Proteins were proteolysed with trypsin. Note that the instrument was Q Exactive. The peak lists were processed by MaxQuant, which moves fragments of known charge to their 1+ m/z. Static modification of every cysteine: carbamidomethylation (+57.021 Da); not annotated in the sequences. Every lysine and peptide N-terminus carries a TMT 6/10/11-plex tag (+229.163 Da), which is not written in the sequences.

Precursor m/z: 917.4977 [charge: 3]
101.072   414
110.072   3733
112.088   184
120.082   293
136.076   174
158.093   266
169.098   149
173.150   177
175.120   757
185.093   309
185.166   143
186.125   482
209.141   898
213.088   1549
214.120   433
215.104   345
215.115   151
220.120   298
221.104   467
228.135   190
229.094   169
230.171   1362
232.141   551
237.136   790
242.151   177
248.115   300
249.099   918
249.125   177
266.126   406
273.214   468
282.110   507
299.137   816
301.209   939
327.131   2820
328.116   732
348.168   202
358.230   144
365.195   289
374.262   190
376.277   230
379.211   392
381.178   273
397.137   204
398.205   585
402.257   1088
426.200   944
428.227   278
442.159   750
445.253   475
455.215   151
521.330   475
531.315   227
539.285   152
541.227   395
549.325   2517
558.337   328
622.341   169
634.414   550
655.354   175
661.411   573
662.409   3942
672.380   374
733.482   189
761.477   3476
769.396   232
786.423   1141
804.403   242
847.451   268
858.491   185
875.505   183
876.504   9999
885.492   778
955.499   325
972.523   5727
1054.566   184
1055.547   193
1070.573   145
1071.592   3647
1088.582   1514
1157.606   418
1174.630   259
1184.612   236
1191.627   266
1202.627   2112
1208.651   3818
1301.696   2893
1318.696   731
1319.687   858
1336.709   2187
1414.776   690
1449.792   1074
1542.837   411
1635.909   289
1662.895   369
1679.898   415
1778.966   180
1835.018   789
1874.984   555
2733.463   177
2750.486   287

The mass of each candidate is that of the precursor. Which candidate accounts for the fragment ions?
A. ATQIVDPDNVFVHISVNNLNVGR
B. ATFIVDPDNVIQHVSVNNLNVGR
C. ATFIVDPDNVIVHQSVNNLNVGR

ATFIVDPDNVIQHVSVNNLNVGR, option B. Matches among the b and y ions: 12 for A, 27 for B and 23 for C.

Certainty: near certain, 99%
Fragment annotation: {"175.120": "y1 +R", "232.141": "y2 +G", "445.253": "y4 +NV", "558.337": "y5 +L", "672.380": "y6 +N", "786.423": "y7 +N", "885.492": "y8 +V", "972.523": "y9 +S", "1071.592": "y10 +V", "1208.651": "y11 +H", "1336.709": "y12 +Q", "1449.792": "y13 +I", "1662.895": "y15 +NV", "1874.984": "y17 +PD", "301.209": "b1 +A", "402.257": "b2 +T", "549.325": "b3 +F", "662.409": "b4 +I", "761.477": "b5 +V", "876.504": "b6 +D", "1088.582": "b8 +PD", "1202.627": "b9 +N", "1301.696": "b10 +V", "1414.776": "b11 +I", "1542.837": "b12 +Q", "1679.898": "b13 +H", "1778.966": "b14 +V", "158.093": "y1-NH3", "215.115": "y2-NH3", "428.227": "y4-NH3", "655.354": "y6-NH3", "769.396": "y7-NH3", "955.499": "y9-NH3", "1054.566": "y10-NH3", "1191.627": "y11-NH3", "1318.696": "y12-H2O", "1319.687": "y12-NH3", "531.315": "b3-H2O", "858.491": "b6-H2O", "1070.573": "b8-H2O", "1184.612": "b9-H2O", "273.214": "a1", "374.262": "a2", "521.330": "a3", "634.414": "a4", "733.482": "a5", "1174.630": "a9", "2750.486": "parent", "185.093": "DP-CO internal", "186.125": "NV-CO internal", "209.141": "HV-CO internal", "213.088": "DP internal", "214.120": "NV internal", "215.104": "VD internal", "228.135": "NL internal", "229.094": "NN internal", "237.136": "HV internal", "242.151": "IQ internal", "249.125": "TF internal", "266.126": "QH internal", "327.131": "PDN internal", "328.116": "DPD internal", "365.195": "QHV internal", "379.211": "IQH internal", "426.200": "PDNV internal", "442.159": "DPDN internal", "539.285": "PDNVI internal", "101.072": "imm(Q)", "110.072": "imm(H)", "112.088": "imm(R-NH3)", "120.082": "imm(F)", "230.171": "whole tag"}